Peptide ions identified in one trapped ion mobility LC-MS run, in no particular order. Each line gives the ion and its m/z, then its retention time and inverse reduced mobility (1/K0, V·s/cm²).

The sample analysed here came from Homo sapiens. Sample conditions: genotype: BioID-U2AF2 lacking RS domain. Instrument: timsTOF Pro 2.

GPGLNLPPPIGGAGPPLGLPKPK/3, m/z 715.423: 83.5 min, 1/K0 1.021
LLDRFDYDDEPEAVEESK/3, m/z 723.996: 62.8 min, 1/K0 0.901
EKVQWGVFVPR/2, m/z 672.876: 63.9 min, 1/K0 0.996
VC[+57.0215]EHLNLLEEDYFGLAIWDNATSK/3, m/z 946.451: 99.9 min, 1/K0 1.032
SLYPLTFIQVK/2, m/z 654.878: 86.9 min, 1/K0 0.985
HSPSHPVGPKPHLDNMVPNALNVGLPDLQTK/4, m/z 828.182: 70.9 min, 1/K0 1.018
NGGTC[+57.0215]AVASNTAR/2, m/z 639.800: 31.2 min, 1/K0 0.949
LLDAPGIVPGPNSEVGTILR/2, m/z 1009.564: 87.0 min, 1/K0 1.191
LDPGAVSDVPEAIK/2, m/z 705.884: 63.6 min, 1/K0 1.031
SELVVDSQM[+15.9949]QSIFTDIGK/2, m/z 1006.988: 78.6 min, 1/K0 1.174
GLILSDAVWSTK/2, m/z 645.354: 77.2 min, 1/K0 0.971
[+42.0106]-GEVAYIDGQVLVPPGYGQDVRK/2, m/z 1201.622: 78.9 min, 1/K0 1.338
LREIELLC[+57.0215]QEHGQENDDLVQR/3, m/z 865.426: 60.1 min, 1/K0 1.009
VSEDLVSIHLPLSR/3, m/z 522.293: 75.9 min, 1/K0 0.808
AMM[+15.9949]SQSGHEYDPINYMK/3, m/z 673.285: 56.0 min, 1/K0 0.893
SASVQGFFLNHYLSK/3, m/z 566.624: 73.2 min, 1/K0 0.824
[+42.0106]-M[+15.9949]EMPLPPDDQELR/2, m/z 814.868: 73.8 min, 1/K0 1.067
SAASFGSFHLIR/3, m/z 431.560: 62.4 min, 1/K0 0.794
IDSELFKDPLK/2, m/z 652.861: 64.7 min, 1/K0 0.997
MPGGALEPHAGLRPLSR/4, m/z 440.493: 52.2 min, 1/K0 0.831
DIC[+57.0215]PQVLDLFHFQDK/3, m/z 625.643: 92.6 min, 1/K0 0.919
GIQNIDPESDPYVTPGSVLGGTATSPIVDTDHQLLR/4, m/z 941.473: 89.1 min, 1/K0 1.130
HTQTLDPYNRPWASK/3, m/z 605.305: 43.4 min, 1/K0 0.884
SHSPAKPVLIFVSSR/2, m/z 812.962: 53.3 min, 1/K0 1.080
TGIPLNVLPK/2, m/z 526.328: 70.1 min, 1/K0 0.884
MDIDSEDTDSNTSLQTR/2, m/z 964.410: 50.3 min, 1/K0 1.139
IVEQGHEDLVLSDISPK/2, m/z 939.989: 61.9 min, 1/K0 1.175
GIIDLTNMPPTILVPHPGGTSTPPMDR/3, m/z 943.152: 92.1 min, 1/K0 0.999
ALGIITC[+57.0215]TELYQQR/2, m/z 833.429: 71.9 min, 1/K0 1.128
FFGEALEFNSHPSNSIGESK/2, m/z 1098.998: 68.4 min, 1/K0 1.281
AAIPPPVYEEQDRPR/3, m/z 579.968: 47.8 min, 1/K0 0.928
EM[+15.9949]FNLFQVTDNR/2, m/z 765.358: 75.7 min, 1/K0 1.030
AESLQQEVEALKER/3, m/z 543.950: 59.4 min, 1/K0 0.863
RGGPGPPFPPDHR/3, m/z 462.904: 33.3 min, 1/K0 0.818
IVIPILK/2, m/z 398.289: 72.5 min, 1/K0 0.792
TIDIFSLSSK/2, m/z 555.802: 75.3 min, 1/K0 0.885